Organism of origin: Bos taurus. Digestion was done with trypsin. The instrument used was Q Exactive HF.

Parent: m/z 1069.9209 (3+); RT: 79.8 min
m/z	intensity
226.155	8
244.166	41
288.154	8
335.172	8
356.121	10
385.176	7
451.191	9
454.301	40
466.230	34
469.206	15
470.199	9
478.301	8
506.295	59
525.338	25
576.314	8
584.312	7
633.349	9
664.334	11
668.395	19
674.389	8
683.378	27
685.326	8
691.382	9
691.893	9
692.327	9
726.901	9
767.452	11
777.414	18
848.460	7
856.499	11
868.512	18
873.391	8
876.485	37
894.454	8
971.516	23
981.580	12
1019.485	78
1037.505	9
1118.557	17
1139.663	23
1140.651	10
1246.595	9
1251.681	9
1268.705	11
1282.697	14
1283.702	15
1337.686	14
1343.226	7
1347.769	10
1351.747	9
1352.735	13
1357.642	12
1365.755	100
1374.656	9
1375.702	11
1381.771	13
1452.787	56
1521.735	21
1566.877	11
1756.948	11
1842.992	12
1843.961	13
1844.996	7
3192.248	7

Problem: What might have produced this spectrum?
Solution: KYTLPPGVDPTLVSSSLSPEGTLTVE[+14.0157]APLPK (0.90)

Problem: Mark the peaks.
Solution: 244.166 y2 +PK, 454.301 y4 +PL, 525.338 y5 +A, 668.395 y6 +E[+14.0157], 868.512 y8 +TV, 981.580 y9 +L, 1139.663 y11 +GT, 1268.705 y12 +E, 1365.755 y13 +P, 683.378 y13++, 1452.787 y14 +S, 726.901 y14++, 506.295 b4, 856.499 b8, 971.516 b9 +D, 1282.697 b12 +PTL, 1381.771 b13 +V, 691.382 b13++, 1842.992 b18, 226.155 y2-H2O, 1251.681 y12-NH3, 1343.226 y27-NH3++, 576.314 b11-H2O++, 633.349 b12-NH3++, 478.301 a4, 288.154 int SSL, 466.230 int PPGVD, 1283.702 b12 13C

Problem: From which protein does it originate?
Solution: Heat shock protein beta-1 (HSPB1, Q3T149), residues 137 to 167.